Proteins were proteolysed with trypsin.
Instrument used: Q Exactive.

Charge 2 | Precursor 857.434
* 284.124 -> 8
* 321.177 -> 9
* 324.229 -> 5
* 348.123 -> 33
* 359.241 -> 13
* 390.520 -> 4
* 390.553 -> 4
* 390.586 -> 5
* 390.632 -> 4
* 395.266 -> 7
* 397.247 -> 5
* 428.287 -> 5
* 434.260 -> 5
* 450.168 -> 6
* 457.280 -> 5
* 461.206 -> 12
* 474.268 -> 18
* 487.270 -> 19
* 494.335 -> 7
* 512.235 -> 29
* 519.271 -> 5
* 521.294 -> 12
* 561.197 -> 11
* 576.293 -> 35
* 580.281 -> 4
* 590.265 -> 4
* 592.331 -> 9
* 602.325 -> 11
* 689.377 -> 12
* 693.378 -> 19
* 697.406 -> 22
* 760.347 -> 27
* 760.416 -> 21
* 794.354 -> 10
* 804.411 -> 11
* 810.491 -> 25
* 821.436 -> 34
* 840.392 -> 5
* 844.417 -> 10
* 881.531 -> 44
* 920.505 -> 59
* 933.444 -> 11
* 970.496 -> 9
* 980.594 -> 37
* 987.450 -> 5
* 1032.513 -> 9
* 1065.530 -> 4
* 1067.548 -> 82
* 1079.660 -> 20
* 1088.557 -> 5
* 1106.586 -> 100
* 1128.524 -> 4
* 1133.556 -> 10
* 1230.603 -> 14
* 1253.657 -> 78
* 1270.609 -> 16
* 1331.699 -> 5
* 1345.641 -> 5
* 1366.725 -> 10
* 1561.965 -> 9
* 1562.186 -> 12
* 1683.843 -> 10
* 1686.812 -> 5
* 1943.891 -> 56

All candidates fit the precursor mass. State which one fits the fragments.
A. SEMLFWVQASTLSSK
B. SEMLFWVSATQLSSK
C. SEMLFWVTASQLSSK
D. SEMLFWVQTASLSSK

SEMLFWVQTASLSSK, labeled D.

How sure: 99%
Peaks accounted for: 321.177 is y3, 348.123 is b3, 434.260 is y4, 461.206 is b4, 521.294 is y5, 590.265 is b5-18, 592.331 is y6, 693.378 is y7, 794.354 is b6, 804.411 is y8-17, 821.436 is y8, 920.505 is y9, 1106.586 is y10, 1253.657 is y11, 1366.725 is y12
Probable second peptide in the scan: KMNIPIIAVVDTNC[Carbamidomethyl]NPEGIDYPIPGNDDAIR (4+), giving 359.241 is y3, 474.268 is y4, 487.270 is b4, 697.406 is b6, 810.491 is b7, 881.531 is b8, 970.496 is y9, 980.594 is b9, 1067.548 is y10, 1079.660 is b10, 1345.641 is y12